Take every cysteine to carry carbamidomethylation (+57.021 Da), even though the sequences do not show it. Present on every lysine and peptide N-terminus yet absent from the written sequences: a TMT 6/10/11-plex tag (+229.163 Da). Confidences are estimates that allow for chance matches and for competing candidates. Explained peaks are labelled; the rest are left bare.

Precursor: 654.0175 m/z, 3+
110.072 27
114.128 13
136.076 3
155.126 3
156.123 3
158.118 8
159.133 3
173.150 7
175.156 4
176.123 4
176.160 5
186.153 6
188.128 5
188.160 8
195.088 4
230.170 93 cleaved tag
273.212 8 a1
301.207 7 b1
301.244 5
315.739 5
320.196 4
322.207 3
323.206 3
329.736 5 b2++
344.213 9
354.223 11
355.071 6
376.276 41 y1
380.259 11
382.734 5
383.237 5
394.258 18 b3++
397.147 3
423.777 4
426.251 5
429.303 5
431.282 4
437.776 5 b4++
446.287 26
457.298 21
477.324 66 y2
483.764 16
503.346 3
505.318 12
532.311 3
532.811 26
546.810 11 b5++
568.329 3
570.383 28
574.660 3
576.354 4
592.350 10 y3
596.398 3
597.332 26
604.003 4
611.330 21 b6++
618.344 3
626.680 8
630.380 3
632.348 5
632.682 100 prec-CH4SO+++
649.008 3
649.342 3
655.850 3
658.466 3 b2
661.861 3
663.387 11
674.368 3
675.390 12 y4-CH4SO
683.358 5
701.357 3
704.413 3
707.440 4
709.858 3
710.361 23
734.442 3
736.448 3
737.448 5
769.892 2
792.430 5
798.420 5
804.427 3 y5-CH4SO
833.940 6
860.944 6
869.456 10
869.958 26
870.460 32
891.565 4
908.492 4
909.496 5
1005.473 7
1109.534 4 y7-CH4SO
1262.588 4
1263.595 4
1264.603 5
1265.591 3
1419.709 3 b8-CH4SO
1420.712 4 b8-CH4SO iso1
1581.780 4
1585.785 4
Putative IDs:
#1 AKESW(diox)EM(ox)DTK [90%]
Modifications: dioxidation on W5 and oxidation on M7
Molecular formula: C76[13C]12H141N16[15N]3O28S
Monoisotopic mass: 1959.0228 Da
Error: +4.0 ppm
Matched intensity: 41%
From protein: Peptidyl-prolyl cis-trans isomerase FKBP5 (Fkbp5, Q64378)
Protein positions: 253-262
Taxon: Mus musculus
Measured neutral mass: 1959.031 Da

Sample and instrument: The sample under study is from Mus musculus. The protein sample was treated with trypsin for digestion. Instrument used: Q Exactive. Fragmentation used: HCD.